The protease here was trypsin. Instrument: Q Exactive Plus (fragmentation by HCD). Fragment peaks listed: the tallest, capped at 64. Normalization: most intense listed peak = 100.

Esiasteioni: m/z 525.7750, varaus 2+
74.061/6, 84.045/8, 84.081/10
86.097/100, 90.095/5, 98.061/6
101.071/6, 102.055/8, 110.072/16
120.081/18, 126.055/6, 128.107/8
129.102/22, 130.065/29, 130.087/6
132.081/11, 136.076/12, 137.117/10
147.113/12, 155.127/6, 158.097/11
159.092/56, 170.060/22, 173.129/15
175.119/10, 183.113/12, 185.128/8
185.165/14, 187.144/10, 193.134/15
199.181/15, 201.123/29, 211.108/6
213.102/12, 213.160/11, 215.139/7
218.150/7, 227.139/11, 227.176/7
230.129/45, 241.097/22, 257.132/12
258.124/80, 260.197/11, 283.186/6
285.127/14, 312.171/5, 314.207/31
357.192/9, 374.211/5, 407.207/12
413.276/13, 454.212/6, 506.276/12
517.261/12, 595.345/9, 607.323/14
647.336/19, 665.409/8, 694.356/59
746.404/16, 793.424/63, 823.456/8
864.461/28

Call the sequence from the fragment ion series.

The neutral mass of the precursor (m/z 525.7750, 2+) is 1049.535 Da.

y series, read from the C-terminus, starting from water plus a proton (19.018):
y1 175.119: +156.101 = R
y3 407.207: +232.088 = perhaps M + T (order unknown)
y4 506.276: +99.069 = V
y5 607.323: +101.047 = T
y6 694.356: +87.033 = S
y7 793.424: +99.068 = V
y8 864.461: +71.037 = A
Going from the last y ion to the whole peptide (MH+): 186.08 = W

From a start of one proton (1.007), the b ions read from the N-terminal end:
b2 258.124: +257.117 = perhaps A + W, or E + Q (order unknown)
b3 357.192: +99.068 = V

Combined: WAVSTV[232.088 Da]R. These steps give only the mass of each gap.

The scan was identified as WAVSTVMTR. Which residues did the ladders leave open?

MT accounts for the 232.088 gap (calc. 232.088).
The whole peptide comes to 1049.533 Da, against 1049.535 measured.

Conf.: 99%
Marked peaks: imm T (74.061) | imm W (159.092) | y1 (175.119) | a2 (230.129) | b2 (258.124) | b3 (357.192) | y3 (407.207) | y4 (506.276) | p-NH3^2+ (517.261) | y5 (607.323) | y6 (694.356) | y7 (793.424) | y8 (864.461)